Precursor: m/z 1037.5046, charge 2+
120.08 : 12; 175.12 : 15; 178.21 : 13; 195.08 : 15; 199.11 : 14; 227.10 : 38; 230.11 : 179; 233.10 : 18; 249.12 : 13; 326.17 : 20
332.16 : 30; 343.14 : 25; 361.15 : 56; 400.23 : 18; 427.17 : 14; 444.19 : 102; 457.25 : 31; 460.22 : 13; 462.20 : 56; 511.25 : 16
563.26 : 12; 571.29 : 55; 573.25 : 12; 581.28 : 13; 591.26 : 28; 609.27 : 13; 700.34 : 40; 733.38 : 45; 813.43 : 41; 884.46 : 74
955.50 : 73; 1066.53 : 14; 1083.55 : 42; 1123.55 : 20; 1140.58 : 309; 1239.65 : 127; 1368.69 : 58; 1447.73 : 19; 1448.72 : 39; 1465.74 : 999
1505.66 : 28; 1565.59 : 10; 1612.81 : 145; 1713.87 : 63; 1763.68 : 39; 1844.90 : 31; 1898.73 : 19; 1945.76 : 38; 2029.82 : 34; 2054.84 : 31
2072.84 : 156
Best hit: TQMTFPEVGQAALENGPQR 99%
Formula: C88H140N26O30S
Monoisotopic mass: 2072.9949 Da
Explained intensity: 86%
Bond coverage: 16 of 18
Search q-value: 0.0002
Protein match: Proton-coupled amino acid transporter-like protein pathetic isoform X1 (LOC113494023, A0A7E5VIC7)
Position in protein: 152-170
Precursor neutral mass: 2072.995 Da
Order not fixed by the main ion series: T1-Q2, P17-Q18
Marked peaks:
120.08 : 12 imm(F); 175.12 : 15 y1; 178.21 : 13 ?; 195.08 : 15 ?; 199.11 : 14 internal-PE-28; 227.10 : 38 internal-PE; 230.11 : 179 b2; 233.10 : 18 internal-MT; 249.12 : 13 internal-TF; 326.17 : 20 internal-PEV
332.16 : 30 ?; 343.14 : 25 b3-18; 361.15 : 56 b3; 400.23 : 18 y3; 427.17 : 14 ?; 444.19 : 102 b4-18; 457.25 : 31 y4; 460.22 : 13 ?; 462.20 : 56 b4; 511.25 : 16 internal-PEVGQ
563.26 : 12 ?; 571.29 : 55 y5; 573.25 : 12 ?; 581.28 : 13 ?; 591.26 : 28 b5-18; 609.27 : 13 b5; 700.34 : 40 y6; 733.38 : 45 y14^2; 813.43 : 41 y7; 884.46 : 74 y8
955.50 : 73 y9; 1066.53 : 14 y10-17; 1083.55 : 42 y10; 1123.55 : 20 y11-17; 1140.58 : 309 y11; 1239.65 : 127 y12; 1368.69 : 58 y13; 1447.73 : 19 y14-18; 1448.72 : 39 y14-17; 1465.74 : 999 y14
1505.66 : 28 ?; 1565.59 : 10 ?; 1612.81 : 145 y15; 1713.87 : 63 y16; 1763.68 : 39 ?; 1844.90 : 31 y17; 1898.73 : 19 ?; 1945.76 : 38 ?; 2029.82 : 34 ?; 2054.84 : 31 ?
2072.84 : 156 ?

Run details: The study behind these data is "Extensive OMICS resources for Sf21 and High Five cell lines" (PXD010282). Species listed for the study: Spodoptera frugiperda and Trichoplusia ni. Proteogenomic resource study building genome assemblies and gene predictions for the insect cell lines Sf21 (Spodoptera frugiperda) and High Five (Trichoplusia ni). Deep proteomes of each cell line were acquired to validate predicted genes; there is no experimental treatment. Proteins were digested with trypsin. Fragments with a clear isotope pattern were recalculated as singly charged ions.